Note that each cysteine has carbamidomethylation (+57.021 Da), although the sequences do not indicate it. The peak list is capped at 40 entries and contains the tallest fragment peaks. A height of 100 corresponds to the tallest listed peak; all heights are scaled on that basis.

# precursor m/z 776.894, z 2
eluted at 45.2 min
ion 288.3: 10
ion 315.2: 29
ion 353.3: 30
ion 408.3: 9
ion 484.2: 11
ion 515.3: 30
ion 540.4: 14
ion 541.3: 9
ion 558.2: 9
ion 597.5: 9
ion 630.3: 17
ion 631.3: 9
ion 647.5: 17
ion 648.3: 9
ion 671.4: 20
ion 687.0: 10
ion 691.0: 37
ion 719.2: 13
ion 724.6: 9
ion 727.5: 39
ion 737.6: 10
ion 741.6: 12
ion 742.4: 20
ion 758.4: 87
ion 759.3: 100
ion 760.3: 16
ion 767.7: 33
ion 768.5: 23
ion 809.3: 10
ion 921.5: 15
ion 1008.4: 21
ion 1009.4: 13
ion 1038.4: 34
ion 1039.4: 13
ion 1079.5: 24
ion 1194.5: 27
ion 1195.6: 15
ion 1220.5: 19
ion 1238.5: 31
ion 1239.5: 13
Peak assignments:
- 315.2: y3 +PAK
- 515.3: y5 +SL
- 630.3: y6 +D
- 758.4: y7 +K
- 921.5: y8 +Y
- 1008.4: y9 +S
- 1079.5: y10 +A
- 540.4: y10^2
- 1194.5: y11 +D
- 647.5: y12^2 +V
- 691.0: y13^2 +S
- 741.6: y14^2 +T
- 1038.4: b10
- 1238.5: b12 +SL
- 1220.5: b12-H2O
- 767.7: parent-H2O^2
- 631.3: y6+i
- 1009.4: y9+i
- 1039.4: b10+i
- 1195.6: y11+i
- 1239.5: b12+i
Shortlist:
1) ATSVDASYKDSLPAK - 99%
Modified residues: none | Formula: C67H109N17O25 | Calculated mass: 1551.7781 Da | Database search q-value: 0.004 | Measured neutral mass: 1551.773 Da | Peptide ends: one end was not made by the enzyme | Residues whose order the peaks leave open: S11-L12, P13-K15

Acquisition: Species sampled: Magallana gigas. Gill mitochondria isolated; total proteins separated by 1D PAGE and in-gel trypsin digested (LTQ Orbitrap Classic), or phosphoproteins enriched with Pro-Q Diamond, short 1D PAGE cleanup, in-gel digestion, StageTips; C18 nanoLC, data-dependent CID MS/MS on LTQ Orbitrap Velos. Sample conditions: material: gill mitochondria; extract: phosphoprotein-enriched mitochondrial proteins. Protein cleavage by trypsin. The data were collected using CID fragmentation. Fragment m/z values are accurate only to about 0.5.